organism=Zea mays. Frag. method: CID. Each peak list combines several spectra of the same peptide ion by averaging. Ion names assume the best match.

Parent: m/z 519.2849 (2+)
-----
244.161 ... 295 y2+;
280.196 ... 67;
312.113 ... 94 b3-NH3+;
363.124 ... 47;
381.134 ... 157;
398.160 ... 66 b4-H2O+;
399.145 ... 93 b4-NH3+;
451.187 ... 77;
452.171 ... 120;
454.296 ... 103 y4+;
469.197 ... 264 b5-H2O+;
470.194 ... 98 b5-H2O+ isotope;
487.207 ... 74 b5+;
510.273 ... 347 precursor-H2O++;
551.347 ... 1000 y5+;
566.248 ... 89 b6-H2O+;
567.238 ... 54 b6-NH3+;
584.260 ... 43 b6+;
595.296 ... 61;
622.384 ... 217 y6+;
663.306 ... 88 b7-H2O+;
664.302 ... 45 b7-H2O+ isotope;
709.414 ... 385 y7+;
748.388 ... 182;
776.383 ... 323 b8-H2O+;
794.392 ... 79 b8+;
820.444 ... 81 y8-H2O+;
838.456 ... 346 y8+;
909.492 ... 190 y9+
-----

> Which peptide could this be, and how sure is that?
QAESAPPIPK (0.99)

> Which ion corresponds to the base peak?
That's y5+ at m/z 551.347, in other words the last 5 residues (PPIPK), charge 1+.